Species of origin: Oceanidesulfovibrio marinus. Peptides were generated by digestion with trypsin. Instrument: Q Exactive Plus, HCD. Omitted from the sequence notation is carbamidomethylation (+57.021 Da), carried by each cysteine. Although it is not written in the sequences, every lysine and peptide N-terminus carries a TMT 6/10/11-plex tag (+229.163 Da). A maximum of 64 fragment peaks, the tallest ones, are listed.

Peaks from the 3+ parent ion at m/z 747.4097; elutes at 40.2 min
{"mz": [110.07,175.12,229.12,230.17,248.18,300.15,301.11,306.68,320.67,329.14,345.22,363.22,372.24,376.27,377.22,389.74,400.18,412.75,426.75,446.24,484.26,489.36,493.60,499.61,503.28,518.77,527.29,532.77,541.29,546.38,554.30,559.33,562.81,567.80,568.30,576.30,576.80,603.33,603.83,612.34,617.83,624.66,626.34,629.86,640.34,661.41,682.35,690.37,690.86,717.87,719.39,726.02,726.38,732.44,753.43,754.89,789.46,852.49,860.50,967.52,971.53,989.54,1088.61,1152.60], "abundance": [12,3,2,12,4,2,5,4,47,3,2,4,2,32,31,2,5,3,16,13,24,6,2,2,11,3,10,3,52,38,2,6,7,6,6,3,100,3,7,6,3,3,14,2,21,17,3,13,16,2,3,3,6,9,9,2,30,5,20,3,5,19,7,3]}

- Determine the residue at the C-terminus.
  Lysine (K).

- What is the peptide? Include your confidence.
  AAMHIVDNAVEAGADGLK
Estimated confidence: 99%

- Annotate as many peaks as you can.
  H immonium (110.07), int. VE (229.12), intact tag (230.17), int. AVE (300.15), int. DNA (301.11), b4++ (320.67), int. VDN (329.14), b2 (372.24), y1 (376.27), b5++ (377.22), int. VDNA (400.18), b6++ (426.75), b7++ (484.26), y2 (489.36), b3 (503.28), b8-NH3++ (532.77), b8++ (541.29), y3 (546.38), b9-H2O++ (567.80), b9-NH3++ (568.30), b9++ (576.80), b10-NH3++ (617.83), b10++ (626.34), b4 (640.34), y4 (661.41), b11-NH3++ (682.35), b11++ (690.86), b12-NH3++ (717.87), b12++ (726.38), y5 (732.44), b5 (753.43), b13++ (754.89), y6 (789.46), b6 (852.49), y7 (860.50), b7 (967.52), y8-H2O (971.53), y8 (989.54), y9 (1088.61), b9 (1152.60)

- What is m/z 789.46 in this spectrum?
  The peak at m/z 789.46 is y6: the last 6 residues (GADGLK), charge 1+.